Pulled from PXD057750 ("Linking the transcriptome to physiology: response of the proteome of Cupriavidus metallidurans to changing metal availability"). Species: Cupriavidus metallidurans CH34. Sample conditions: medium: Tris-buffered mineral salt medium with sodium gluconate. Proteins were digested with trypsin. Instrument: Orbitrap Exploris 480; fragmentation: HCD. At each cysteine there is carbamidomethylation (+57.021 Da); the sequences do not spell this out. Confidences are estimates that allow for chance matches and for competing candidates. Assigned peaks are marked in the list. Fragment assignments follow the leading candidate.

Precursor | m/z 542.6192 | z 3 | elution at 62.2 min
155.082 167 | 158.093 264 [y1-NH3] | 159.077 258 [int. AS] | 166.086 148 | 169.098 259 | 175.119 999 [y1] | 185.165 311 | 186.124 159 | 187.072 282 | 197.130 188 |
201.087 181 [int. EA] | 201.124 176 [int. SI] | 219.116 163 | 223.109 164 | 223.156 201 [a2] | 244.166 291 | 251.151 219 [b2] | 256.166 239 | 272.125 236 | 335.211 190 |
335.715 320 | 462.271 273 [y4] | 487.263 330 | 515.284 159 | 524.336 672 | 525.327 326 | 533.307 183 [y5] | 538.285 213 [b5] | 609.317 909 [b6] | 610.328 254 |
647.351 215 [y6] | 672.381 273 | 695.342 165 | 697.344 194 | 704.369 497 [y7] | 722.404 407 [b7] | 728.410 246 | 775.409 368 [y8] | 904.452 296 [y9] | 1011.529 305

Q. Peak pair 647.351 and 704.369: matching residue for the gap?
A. The gap amounts to 57.018; the matching residue is glycine (G) at residue mass 57.021.

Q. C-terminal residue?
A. R (arginine).

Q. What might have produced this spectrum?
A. HIMVGAIEAGNASSIR 99%

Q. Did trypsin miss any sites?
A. Count: 0.

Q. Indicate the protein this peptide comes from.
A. Acetyltransferase, GNAT family (Rmet_5068, Q1LD46), residues 105 to 120.

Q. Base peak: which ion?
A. Ion: y1. m/z: 175.119. Corresponds to the last residue (R), charge 1+.